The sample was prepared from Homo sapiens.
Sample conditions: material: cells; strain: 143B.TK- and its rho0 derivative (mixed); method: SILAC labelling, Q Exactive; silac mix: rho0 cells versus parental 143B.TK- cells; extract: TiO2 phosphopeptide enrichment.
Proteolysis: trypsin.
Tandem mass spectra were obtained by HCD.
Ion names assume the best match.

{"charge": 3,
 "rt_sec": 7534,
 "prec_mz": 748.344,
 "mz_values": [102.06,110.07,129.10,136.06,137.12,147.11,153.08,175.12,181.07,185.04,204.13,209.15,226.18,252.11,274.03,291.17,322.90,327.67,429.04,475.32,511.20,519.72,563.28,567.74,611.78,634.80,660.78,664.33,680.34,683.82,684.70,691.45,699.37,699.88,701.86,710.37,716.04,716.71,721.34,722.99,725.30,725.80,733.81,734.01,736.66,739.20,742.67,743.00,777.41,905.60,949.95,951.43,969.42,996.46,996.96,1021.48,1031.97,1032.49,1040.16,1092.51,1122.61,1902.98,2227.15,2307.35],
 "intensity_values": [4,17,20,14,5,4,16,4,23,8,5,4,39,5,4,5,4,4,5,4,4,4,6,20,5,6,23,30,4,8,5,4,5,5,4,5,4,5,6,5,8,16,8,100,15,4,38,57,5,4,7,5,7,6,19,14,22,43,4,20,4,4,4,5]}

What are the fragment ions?
E immonium 102.06
H immonium 110.07
y1-H2O 129.10
y1 147.11
a1 153.08
b1 181.07
y2 204.13
b2 252.11
y3 291.17
b8-NH3(2+) 511.20
b8(2+) 519.72
y6 563.28
b9-NH3(2+) 567.74
b10(2+) 611.78
b11-NH3(2+) 660.78
y7 664.33
b12-NH3(2+) 725.30
b12(2+) 733.81
p-NH3(3+) 742.67
p-NH3(3+) 13C 743.00
y8 777.41
y18(2+) 996.46
y10 1021.48
y19(2+) 1031.97
y11 1092.51

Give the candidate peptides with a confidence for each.
[Carbamyl]-HAEQERDELADEITNSASGK
Probability correct: 99%